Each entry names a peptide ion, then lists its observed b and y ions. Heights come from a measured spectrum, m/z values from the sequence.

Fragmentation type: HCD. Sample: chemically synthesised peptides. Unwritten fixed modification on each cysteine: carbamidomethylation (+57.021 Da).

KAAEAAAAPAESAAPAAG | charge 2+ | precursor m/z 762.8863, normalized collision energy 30
147.076 (I=2) [y2];
218.114 (I=5) [y3];
315.166 (I=100) [y4];
386.203 (I=11) [y5];
391.214 (I=3) [b9^2+];
426.732 (I=2) [b10^2+];
471.256 (I=4) [b5];
491.254 (I=6) [b11^2+];
534.770 (I=10) [b12^2+];
542.293 (I=7) [b6];
570.288 (I=11) [b13^2+];
605.807 (I=6) [b14^2+];
613.330 (I=12) [b7];
654.333 (I=4) [b15^2+];
684.367 (I=42) [b8];
689.852 (I=1) [b16^2+];
781.420 (I=3) [b9];
841.405 (I=5) [y10];
852.457 (I=4) [b10];
912.442 (I=3) [y11];
981.500 (I=5) [b11];
1068.532 (I=4) [b12];
1139.569 (I=12) [b13];
1210.606 (I=58) [b14]

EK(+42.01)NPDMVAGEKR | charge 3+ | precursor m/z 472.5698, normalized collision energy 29
175.119 (I=12) [y1];
245.143 (I=5) [y4^2+];
280.661 (I=16) [y5^2+];
300.155 (I=11) [b2];
303.214 (I=20) [y2];
330.195 (I=7) [y6^2+];
395.716 (I=9) [y7^2+];
414.198 (I=10) [b3];
432.257 (I=3) [y3];
453.229 (I=11) [y8^2+];
489.278 (I=35) [y4];
501.755 (I=100) [y9^2+];
557.248 (I=3) [b10^2+];
558.777 (I=48) [y10^2+];
560.315 (I=92) [y5];
626.278 (I=12) [b5];
659.383 (I=34) [y6];
757.319 (I=11) [b6];
790.424 (I=24) [y7];
905.451 (I=14) [y8];
1002.504 (I=4) [y9]

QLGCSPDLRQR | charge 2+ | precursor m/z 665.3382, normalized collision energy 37
175.119 (I=94) [y1];
242.150 (I=32) [b2];
299.171 (I=44) [b3];
303.178 (I=30) [y2];
392.725 (I=16) [y6^2+];
436.241 (I=12) [y7^2+];
516.256 (I=9) [y8^2+];
544.767 (I=35) [y9^2+];
572.363 (I=100) [y4];
601.309 (I=42) [y10^2+];
784.442 (I=14) [y6];
871.474 (I=8) [y7];
1027.499 (I=9) [b9];
1088.527 (I=22) [y9];
1155.557 (I=16) [b10]

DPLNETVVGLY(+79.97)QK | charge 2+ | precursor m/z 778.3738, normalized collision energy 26
147.113 (I=6) [y1];
213.087 (I=18) [b2];
275.171 (I=7) [y2];
326.171 (I=25) [b3];
440.214 (I=23) [b4];
518.201 (I=34) [y3];
569.257 (I=27) [b5];
631.285 (I=9) [y4];
670.304 (I=17) [b6];
672.334 (I=4) [y11^2+];
688.307 (I=100) [y5];
720.860 (I=14) [y12^2+];
769.373 (I=42) [b7];
787.375 (I=69) [y6];
868.441 (I=26) [b8];
886.443 (I=30) [y7];
925.463 (I=5) [b9];
987.491 (I=52) [y8];
1038.547 (I=6) [b10];
1116.534 (I=24) [y9];
1230.577 (I=51) [y10];
1281.576 (I=2) [b11];
1343.661 (I=8) [y11]

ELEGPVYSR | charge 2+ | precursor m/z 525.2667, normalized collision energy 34
175.119 (I=11) [y1];
243.134 (I=16) [b2];
262.151 (I=23) [y2];
311.171 (I=24) [y5^2+];
339.682 (I=4) [y6^2+];
372.177 (I=1) [b3];
425.214 (I=65) [y3];
524.283 (I=18) [y4];
621.336 (I=48) [y5];
678.357 (I=100) [y6];
807.400 (I=69) [y7];
920.484 (I=1) [y8]

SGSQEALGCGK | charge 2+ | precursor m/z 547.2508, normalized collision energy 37
145.061 (I=35) [b2];
147.113 (I=8) [y1];
204.134 (I=31) [y2];
232.093 (I=11) [b3];
360.151 (I=5) [b4];
364.165 (I=30) [y3];
421.186 (I=100) [y4];
489.194 (I=3) [b5];
534.270 (I=59) [y5];
560.231 (I=2) [b6];
605.308 (I=73) [y6];
734.350 (I=58) [y7];
862.409 (I=6) [y8];
949.441 (I=4) [y9];
1006.462 (I=2) [y10]

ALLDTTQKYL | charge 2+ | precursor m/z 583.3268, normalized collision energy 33
132.102 (I=15) [y1];
185.128 (I=100) [b2];
295.165 (I=24) [y2];
298.213 (I=17) [b3];
423.260 (I=52) [y3];
551.319 (I=12) [y4];
652.366 (I=22) [y5];
743.393 (I=9) [b7];
753.414 (I=31) [y6];
868.441 (I=58) [y7];
871.488 (I=9) [b8];
981.525 (I=43) [y8];
1034.552 (I=18) [b9]

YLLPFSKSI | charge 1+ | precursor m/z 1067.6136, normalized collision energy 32
219.134 (I=2) [y2];
277.155 (I=57) [b2];
347.229 (I=23) [y3];
390.239 (I=9) [b3];
434.261 (I=28) [y4];
487.292 (I=6) [b4];
581.329 (I=8) [y5];
634.360 (I=2) [b5];
678.382 (I=100) [y6];
721.392 (I=4) [b6];
791.466 (I=18) [y7];
849.487 (I=2) [b7];
936.519 (I=10) [b8]

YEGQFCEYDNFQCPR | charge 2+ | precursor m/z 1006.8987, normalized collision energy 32
175.119 (I=16) [y1];
272.172 (I=84) [y2];
293.113 (I=100) [b2];
350.135 (I=21) [b3];
432.202 (I=73) [y3];
478.193 (I=25) [b4];
560.261 (I=42) [y4];
625.262 (I=13) [b5];
694.772 (I=3) [y10^2+];
707.329 (I=35) [y5];
785.292 (I=3) [b6];
821.372 (I=80) [y6];
914.335 (I=3) [b7];
936.399 (I=71) [y7];
1099.463 (I=83) [y8];
1228.505 (I=61) [y9];
1388.536 (I=94) [y10];
1535.604 (I=66) [y11];
1720.684 (I=14) [y13]

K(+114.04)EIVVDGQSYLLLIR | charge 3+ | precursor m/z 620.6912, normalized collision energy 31
175.119 (I=23) [y1];
288.203 (I=26) [y2];
314.231 (I=2) [y5^2+];
342.208 (I=5) [b5^2+];
372.188 (I=16) [b2];
395.763 (I=3) [y6^2+];
399.721 (I=5) [b6^2+];
401.287 (I=52) [y3];
428.232 (I=5) [b7^2+];
485.272 (I=25) [b3];
492.261 (I=4) [b8^2+];
503.308 (I=1) [y8^2+];
514.371 (I=100) [y4];
535.777 (I=8) [b9^2+];
584.340 (I=51) [b4];
617.309 (I=17) [b10^2+];
627.455 (I=98) [y5];
638.867 (I=2) [y11^2+];
673.851 (I=6) [b11^2+];
683.409 (I=40) [b5];
730.393 (I=9) [b12^2+];
790.519 (I=54) [y6];
798.436 (I=18) [b6];
855.457 (I=13) [b7];
877.551 (I=70) [y7];
983.516 (I=7) [b8];
1005.609 (I=4) [y8];
1062.631 (I=2) [y9];
1070.548 (I=9) [b9];
1177.658 (I=4) [y10];
1233.611 (I=4) [b10];
1346.695 (I=2) [b11]